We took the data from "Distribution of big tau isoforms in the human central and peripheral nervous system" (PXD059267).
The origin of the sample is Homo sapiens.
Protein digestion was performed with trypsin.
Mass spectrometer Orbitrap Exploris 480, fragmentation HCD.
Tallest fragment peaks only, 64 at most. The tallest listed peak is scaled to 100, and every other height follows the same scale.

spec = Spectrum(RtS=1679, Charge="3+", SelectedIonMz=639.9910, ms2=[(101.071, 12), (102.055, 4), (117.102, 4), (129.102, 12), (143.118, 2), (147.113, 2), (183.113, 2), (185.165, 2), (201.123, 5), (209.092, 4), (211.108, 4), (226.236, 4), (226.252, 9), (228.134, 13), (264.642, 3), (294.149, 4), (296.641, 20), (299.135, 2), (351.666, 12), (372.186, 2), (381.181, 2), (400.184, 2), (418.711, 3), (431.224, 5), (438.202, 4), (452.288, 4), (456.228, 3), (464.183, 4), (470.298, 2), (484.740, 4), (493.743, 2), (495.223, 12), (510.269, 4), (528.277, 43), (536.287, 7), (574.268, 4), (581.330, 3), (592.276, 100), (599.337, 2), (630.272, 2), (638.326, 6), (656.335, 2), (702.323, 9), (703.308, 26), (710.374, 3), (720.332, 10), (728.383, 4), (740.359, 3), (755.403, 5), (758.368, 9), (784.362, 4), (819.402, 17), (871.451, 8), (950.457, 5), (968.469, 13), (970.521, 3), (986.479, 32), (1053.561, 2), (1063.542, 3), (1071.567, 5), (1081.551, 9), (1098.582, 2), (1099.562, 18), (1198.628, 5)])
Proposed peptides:
- EVKLEESGGGLVQPGGSM[Oxidation]K 99%
Modifications: oxidation on M18
Molecular formula: C80H136N22O30S
Theoretical neutral mass: 1916.9513 Da
Error: -0.1 ppm
Share of listed intensity explained: 82%
Backbone bonds with an ion: 12 of 18
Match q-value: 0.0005
Measured neutral mass: 1916.951 Da
Residues whose order the peaks leave open: E1-L4, S7-G10
Fragment ions:
101.071 → Q immonium
102.055 → a1
129.102 → y1-H2O
147.113 → y1
201.123 → a2
211.108 → b2-H2O
228.134 → VQ internal
264.642 → y6-CH4SO++
294.149 → y2
296.641 → y6++
299.135 → PGGS internal
351.666 → y7-H2O++
381.181 → y3
431.224 → y5-CH4SO
438.202 → y4
452.288 → b4-H2O
456.228 → b9-H2O++
470.298 → b4
484.740 → b10-H2O++
493.743 → b10++
495.223 → y5
528.277 → y6-CH4SO
574.268 → y6-H2O
581.330 → b5-H2O
592.276 → y6
599.337 → b5
656.335 → y7-CH4SO
702.323 → y7-H2O
703.308 → y7-NH3
710.374 → b6-H2O
720.332 → y7
728.383 → b6
755.403 → y8-CH4SO
819.402 → y8
968.469 → b10-H2O
986.479 → b10
1071.567 → a11
1081.551 → b11-H2O
1099.562 → b11
1198.628 → b12